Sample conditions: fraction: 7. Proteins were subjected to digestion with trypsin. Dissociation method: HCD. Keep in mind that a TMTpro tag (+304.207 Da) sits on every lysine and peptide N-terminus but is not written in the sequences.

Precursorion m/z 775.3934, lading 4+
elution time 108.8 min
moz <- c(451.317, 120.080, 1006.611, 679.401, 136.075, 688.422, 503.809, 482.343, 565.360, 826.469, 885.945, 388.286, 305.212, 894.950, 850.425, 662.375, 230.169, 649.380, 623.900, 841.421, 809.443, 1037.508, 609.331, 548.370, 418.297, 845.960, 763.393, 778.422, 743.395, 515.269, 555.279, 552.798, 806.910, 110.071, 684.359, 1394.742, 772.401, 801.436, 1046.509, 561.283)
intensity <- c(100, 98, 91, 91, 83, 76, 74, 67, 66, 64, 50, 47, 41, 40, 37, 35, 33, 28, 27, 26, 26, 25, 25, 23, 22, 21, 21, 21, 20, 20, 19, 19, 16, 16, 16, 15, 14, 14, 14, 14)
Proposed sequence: KGET[Phospho]PPSGTSSAFSSYFNNK
Confidence: 0.85
Molecular formula: C116[13C]21H212N27[15N]6O45P
Error: -4.3 ppm
Intensity explained: 65%
Cleavages seen: 7 of 19
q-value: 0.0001
Peak annotations: 120.080: F immonium, 136.075: Y immonium, 305.212: cleaved tag, 451.317: y1, 503.809: b4-H3PO4^2, 552.798: b4^2, 565.360: y2, 662.375: y3-NH3, 679.401: y3, 684.359: b7-H2O^2, 763.393: b9-H2O^2, 772.401: b9^2, 806.910: b10-H2O^2, 809.443: y4-NH3, 826.469: y4, 845.960: b12-H3PO4^2, 850.425: b11-H2O^2, 885.945: b12-H2O^2, 894.950: b12^2, 1006.611: b4-H3PO4, 1046.509: b15-H2O^2